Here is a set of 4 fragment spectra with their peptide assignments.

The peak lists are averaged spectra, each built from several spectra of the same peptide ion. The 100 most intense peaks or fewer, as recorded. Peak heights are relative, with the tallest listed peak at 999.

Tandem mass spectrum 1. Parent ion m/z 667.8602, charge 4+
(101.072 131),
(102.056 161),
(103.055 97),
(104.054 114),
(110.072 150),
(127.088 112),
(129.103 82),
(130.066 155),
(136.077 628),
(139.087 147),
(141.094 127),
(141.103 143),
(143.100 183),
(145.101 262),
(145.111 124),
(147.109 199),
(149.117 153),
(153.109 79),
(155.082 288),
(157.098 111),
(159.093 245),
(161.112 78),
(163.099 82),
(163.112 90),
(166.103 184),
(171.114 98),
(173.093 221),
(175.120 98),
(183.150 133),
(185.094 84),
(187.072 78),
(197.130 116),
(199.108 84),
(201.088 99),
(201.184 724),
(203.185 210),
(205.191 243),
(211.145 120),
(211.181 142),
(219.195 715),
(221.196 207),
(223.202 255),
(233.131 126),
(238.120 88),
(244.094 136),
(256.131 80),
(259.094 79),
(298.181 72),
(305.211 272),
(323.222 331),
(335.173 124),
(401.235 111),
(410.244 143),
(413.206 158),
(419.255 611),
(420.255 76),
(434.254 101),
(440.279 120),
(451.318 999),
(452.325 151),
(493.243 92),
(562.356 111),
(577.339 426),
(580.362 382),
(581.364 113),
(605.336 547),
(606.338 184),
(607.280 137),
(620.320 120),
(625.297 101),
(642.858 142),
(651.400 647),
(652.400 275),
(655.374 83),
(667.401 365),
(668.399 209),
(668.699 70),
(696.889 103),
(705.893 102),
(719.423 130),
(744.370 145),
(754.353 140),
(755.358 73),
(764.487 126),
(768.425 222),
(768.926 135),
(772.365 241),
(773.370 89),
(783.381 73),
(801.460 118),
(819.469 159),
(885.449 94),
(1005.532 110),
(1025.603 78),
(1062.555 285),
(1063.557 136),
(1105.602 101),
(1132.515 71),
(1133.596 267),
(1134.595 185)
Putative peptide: [iTRAQ8plex]-NWLTADGAPGPTGTGGFIAEK[iTRAQ8plex]
Match probability: 99%
Protein match: Glutathionyl-hydroquinone reductase YqjG (yqjG, P42620)
Explained peaks: 451.318: y1, 580.362: y2, 651.400: y3, 764.487: y4, 1025.603: y7, 642.858: y10^2, 768.425: y13^2, 419.255: b1, 605.336: b2, 819.469: b4, 1005.532: b6, 1062.555: b7, 1133.596: b8, 562.356: y2-18, 801.460: b4-18, 577.339: a2, 1105.602: a8, 238.120: internal GPT-18, 244.094: internal ADG, 256.131: internal GPT, 102.056: Imm-E, 159.093: Imm-W, 305.211: tag ion, 420.255: b1 iso1, 452.325: y1 iso1, 581.364: y2 iso1, 606.338: b2 iso1, 652.400: y3 iso1, 768.926: y13^2 iso1, 1063.557: b7 iso1, 1134.595: b8 iso1

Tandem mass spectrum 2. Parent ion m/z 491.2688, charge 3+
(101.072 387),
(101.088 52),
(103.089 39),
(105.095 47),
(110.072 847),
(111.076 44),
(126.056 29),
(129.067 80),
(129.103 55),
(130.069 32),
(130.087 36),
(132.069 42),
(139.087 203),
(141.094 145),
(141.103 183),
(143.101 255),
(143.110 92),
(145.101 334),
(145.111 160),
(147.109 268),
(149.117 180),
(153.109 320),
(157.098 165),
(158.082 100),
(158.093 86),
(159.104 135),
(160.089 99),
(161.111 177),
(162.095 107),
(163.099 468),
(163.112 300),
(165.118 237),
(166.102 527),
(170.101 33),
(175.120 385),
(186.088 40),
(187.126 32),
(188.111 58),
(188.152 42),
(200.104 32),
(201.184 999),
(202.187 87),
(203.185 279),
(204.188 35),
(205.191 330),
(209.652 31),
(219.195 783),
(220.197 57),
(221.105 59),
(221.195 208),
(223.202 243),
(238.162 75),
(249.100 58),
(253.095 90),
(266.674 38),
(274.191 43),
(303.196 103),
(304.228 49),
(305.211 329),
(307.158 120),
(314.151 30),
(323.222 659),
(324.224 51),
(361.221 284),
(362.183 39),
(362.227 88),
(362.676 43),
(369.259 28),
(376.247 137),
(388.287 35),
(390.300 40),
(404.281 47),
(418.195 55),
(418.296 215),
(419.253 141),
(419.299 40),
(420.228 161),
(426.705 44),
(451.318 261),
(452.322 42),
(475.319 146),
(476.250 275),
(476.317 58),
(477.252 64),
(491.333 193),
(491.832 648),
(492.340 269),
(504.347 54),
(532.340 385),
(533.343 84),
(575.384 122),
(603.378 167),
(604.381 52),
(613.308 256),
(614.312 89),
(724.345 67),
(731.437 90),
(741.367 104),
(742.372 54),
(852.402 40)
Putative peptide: [iTRAQ8plex]-LGGAQQHDSVR
Match probability: 99%
Protein match: Outer membrane protein W (ompW, P0A915)
Explained peaks: 175.120: y1, 274.191: y2, 361.221: y3, 476.250: y4, 613.308: y5, 307.158: y5^2, 741.367: y6, 418.296: b1, 475.319: b2, 532.340: b3, 603.378: b4, 731.437: b5, 158.093: y1-17, 724.345: y6-17, 362.183: y6-18^2, 362.676: y6-17^2, 852.402: y7-17, 426.705: y7-17^2, 390.300: a1, 504.347: a3, 575.384: a4, 186.088: internal GGA, 314.151: internal GGAQ, 101.072: Imm-Q, 110.072: Imm-H, 305.211: tag ion, 111.076: Imm-H iso1, 362.227: y3 iso1, 419.299: b1 iso1, 476.317: b2 iso1, 477.252: y4 iso1, 533.343: b3 iso1, 604.381: b4 iso1, 614.312: y5 iso1, 742.372: y6 iso1

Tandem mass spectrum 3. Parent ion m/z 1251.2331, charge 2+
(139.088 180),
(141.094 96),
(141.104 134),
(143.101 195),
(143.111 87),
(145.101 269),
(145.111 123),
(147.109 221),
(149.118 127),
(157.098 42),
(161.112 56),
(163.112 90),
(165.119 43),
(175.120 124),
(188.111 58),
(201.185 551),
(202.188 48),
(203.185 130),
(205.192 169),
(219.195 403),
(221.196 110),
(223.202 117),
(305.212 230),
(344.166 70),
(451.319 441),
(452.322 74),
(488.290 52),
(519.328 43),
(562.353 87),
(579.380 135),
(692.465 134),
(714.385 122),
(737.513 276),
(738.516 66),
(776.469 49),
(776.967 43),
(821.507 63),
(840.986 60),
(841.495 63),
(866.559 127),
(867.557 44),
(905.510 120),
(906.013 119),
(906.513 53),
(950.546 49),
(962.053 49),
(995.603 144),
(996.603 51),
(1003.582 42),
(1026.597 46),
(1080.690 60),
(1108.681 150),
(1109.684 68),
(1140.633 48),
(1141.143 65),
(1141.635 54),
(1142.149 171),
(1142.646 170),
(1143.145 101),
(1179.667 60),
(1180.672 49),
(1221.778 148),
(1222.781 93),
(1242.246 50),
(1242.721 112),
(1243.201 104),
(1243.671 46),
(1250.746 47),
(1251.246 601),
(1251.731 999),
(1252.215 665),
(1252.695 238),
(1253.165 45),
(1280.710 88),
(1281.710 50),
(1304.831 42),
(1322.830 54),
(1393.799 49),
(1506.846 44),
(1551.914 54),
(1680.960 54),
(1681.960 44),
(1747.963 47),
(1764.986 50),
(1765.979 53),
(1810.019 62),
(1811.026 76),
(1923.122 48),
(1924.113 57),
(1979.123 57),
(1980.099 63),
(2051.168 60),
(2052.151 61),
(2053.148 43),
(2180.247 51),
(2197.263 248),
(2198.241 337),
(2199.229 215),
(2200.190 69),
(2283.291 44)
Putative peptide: [iTRAQ8plex]-K[iTRAQ8plex]EELLTTQEELQK[iTRAQ8plex]
Match probability: 99%
Protein match: Transcription termination factor Rho (rho, P0AG30)
Explained peaks: 451.319: y1, 579.380: y2, 692.465: y3, 821.507: y4, 950.546: y5, 1179.667: y7, 1280.710: y8, 1393.799: y9, 1506.846: y10, 1764.986: y12, 737.513: b1, 866.559: b2, 995.603: b3, 1108.681: b4, 1221.778: b5, 1322.830: b6, 1551.914: b8, 776.469: b8^2, 1680.960: b9, 840.986: b9^2, 1810.019: b10, 905.510: b10^2, 1923.122: b11, 962.053: b11^2, 2051.168: b12, 562.353: y2-17, 1747.963: y12-17, 1304.831: b6-18, 1080.690: a4, 1242.246: parent-18^2, 1242.721: parent-17^2, 1251.246: parent^2, 305.212: tag ion, 452.322: y1 iso1, 738.516: b1 iso1, 776.967: b8^2 iso1, 841.495: b9^2 iso1, 867.557: b2 iso1, 906.013: b10^2 iso1, 906.513: b10^2 iso2, 996.603: b3 iso1, 1109.684: b4 iso1, 1180.672: y7 iso1, 1222.781: b5 iso1, 1251.731: parent^2 iso1, 1252.215: parent^2 iso2, 1281.710: y8 iso1, 1681.960: b9 iso1, 1765.979: y12 iso1, 1811.026: b10 iso1, 1924.113: b11 iso1, 2052.151: b12 iso1, 2053.148: b12 iso2

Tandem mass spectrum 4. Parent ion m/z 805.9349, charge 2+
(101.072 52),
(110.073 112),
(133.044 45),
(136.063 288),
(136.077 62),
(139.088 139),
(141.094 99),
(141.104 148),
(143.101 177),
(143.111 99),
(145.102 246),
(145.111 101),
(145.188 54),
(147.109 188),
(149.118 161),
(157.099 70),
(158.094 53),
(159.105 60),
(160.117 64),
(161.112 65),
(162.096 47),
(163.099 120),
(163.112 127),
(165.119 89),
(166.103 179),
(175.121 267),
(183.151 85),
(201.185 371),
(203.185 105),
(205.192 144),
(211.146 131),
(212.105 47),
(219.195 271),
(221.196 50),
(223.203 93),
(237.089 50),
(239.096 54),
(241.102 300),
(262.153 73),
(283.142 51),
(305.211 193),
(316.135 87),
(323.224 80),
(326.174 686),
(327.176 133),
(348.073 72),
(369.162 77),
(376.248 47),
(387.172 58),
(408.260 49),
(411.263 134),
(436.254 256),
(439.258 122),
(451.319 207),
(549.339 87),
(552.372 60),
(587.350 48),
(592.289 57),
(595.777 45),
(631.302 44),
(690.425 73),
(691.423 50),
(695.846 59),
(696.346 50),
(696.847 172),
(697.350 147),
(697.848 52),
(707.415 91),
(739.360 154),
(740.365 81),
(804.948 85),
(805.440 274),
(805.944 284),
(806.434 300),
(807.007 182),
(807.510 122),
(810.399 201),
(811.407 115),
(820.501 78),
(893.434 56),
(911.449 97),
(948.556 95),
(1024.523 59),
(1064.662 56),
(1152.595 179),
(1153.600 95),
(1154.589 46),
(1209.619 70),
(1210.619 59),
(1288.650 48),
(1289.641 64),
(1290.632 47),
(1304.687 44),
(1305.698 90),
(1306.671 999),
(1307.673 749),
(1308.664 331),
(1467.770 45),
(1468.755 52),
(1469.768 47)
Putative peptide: [iTRAQ8plex]-PGGAITAGC[Carbamidomethyl]FLSR
Match probability: 90%
Protein match: Cytosol aminopeptidase (pepA, P68767)
Explained peaks: 175.121: y1, 262.153: y2, 739.360: y6, 810.399: y7, 911.449: y8, 1024.523: y9, 1152.595: y11, 1209.619: y12, 587.350: b4, 158.094: y1-17, 893.434: y8-18, 805.944: parent^2, 133.044: Imm-C(cam), 305.211: tag ion, 740.365: y6 iso1, 806.434: parent^2 iso1, 811.407: y7 iso1, 1153.600: y11 iso1, 1154.589: y11 iso2, 1210.619: y12 iso1

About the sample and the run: Taxonomy: Escherichia coli. Fragmentation was done with HCD.